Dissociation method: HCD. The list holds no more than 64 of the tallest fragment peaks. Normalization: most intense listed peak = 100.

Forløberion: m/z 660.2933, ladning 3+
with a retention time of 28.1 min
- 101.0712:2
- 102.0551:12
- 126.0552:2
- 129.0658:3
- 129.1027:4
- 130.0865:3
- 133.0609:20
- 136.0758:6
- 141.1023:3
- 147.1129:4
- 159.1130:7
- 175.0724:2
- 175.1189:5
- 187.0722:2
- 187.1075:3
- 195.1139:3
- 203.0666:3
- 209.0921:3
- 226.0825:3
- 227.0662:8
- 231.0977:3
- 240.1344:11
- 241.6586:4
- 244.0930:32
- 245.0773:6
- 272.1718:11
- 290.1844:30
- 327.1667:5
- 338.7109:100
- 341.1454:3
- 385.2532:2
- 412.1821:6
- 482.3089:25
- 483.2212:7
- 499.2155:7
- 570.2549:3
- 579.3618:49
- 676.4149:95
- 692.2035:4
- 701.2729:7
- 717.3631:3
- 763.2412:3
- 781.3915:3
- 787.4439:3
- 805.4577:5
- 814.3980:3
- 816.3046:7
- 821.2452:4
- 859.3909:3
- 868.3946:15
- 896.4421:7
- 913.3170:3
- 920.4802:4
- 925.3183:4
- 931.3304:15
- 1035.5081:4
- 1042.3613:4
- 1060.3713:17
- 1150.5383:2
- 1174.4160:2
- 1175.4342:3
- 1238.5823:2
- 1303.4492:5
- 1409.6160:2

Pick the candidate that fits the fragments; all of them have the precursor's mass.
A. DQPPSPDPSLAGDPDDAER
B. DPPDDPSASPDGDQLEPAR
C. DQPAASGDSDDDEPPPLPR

(C)
Per candidate, the matched b and y ions number 4 for A, 1 for B and 22 for C.

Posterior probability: 0.99
Assigned peaks: imm. Q = 101.07, imm. E = 102.06, internal DS-28 = 175.07, y(1) = 175.12, internal PP = 195.11, internal DS = 203.07, b(2)-18 = 226.08, b(2)-17 = 227.07, internal PAA = 240.13, y(4)^2+ = 241.66, b(2) = 244.09, internal DE = 245.08, y(2) = 272.17, y(5)^2+ = 290.18, internal PAAS = 327.17, y(6)^2+ = 338.71, b(3) = 341.15, y(3) = 385.25, b(4) = 412.18, y(4) = 482.31, b(5) = 483.22, internal PAASGD = 499.22, b(6) = 570.25, y(5) = 579.36, y(6) = 676.41, y(7)-18 = 787.44, y(7) = 805.46, y(17)-18^2+ = 859.39, y(17)^2+ = 868.39, y(8) = 920.48, y(9) = 1035.51, b(11)-17 = 1042.36, y(10) = 1150.54, b(12) = 1174.42, b(13) = 1303.45, y(13) = 1409.62